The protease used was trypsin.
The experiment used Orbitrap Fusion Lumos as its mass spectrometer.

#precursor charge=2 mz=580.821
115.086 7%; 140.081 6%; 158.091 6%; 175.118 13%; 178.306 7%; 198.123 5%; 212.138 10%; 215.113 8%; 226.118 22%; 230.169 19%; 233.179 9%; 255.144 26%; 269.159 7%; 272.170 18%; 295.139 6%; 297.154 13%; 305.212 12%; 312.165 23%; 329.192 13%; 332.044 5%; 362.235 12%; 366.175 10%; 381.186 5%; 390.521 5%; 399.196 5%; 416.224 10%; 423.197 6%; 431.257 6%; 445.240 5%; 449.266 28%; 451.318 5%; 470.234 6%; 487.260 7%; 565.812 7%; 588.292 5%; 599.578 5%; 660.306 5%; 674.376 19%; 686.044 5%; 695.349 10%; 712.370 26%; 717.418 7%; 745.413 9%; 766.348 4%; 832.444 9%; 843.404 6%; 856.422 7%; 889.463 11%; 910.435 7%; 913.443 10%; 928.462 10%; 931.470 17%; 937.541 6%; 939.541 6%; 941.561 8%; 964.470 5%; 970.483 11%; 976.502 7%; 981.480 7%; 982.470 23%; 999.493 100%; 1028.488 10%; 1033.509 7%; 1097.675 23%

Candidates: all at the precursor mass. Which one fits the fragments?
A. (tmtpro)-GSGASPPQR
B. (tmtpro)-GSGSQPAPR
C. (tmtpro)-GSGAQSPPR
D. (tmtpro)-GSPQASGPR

D - (tmtpro)-GSPQASGPR. b and y ions that find a matching peak: 4 for A, 6 for B, 6 for C and 12 for D.

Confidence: very high
Peaks accounted for:
- 158.091: y1-NH3
- 175.118: y1
- 255.144: y2-NH3
- 272.170: y2
- 297.154: int. PQA
- 305.212: cleaved tag
- 312.165: y3-NH3
- 329.192: y3
- 362.235: b1
- 399.196: y4-NH3
- 416.224: y4
- 431.257: b2-H2O
- 449.266: b2
- 470.234: y5-NH3
- 487.260: y5
- 674.376: b4
- 695.349: y7-NH3
- 712.370: y7
- 717.418: a5
- 745.413: b5
- 832.444: b6
- 889.463: b7